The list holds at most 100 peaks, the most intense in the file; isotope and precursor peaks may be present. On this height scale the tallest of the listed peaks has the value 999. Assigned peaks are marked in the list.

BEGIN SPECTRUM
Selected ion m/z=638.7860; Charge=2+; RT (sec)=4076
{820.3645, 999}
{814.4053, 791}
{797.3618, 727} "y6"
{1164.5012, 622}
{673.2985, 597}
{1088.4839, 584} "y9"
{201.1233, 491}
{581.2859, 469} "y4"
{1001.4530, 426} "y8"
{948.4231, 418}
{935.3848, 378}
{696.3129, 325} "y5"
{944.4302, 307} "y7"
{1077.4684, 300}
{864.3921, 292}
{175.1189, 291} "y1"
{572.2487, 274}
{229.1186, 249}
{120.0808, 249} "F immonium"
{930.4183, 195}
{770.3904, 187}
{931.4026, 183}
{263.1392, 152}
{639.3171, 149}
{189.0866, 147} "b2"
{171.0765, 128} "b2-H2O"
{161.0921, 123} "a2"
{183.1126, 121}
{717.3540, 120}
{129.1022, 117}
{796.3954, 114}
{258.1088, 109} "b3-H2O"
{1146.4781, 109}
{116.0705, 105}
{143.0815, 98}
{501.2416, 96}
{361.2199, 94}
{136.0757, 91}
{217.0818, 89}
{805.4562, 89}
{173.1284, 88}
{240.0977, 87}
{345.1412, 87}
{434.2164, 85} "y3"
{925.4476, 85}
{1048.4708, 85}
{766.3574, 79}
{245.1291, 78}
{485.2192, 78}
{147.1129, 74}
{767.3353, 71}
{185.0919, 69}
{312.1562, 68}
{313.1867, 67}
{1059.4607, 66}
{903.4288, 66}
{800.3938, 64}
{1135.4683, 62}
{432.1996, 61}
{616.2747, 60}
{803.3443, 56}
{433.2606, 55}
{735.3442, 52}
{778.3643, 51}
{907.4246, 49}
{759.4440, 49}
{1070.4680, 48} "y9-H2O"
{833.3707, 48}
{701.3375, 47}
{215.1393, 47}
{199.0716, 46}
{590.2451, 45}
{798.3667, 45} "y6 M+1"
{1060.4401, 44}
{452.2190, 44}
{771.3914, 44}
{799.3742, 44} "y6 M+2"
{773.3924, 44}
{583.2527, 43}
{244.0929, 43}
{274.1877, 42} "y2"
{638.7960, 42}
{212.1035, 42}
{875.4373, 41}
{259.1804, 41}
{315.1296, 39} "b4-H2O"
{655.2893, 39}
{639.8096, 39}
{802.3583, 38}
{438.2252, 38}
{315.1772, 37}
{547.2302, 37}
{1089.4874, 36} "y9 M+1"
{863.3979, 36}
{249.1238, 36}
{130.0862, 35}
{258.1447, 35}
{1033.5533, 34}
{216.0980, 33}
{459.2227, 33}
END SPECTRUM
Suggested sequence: STSGFTDFC[+57.0215]VR, probability 0.99
Modifications: carbamidomethylation on C9; Molecular formula: C54H81N15O19S; Theoretical neutral mass: 1275.5554 Da; Error: +1.6 ppm; Matched intensity: 29%; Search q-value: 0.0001; Precursor neutral mass: 1275.557 Da

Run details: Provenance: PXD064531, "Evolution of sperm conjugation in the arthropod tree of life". Recorded for this sample: organism: Cuerna striata; material: spermatostyles (pooled from several males); extract: SDS-PAGE gel slice, in-gel tryptic digest; fraction: gel slice 2. Proteolytic enzyme: trypsin. For these measurements the instrument was Orbitrap Fusion Lumos.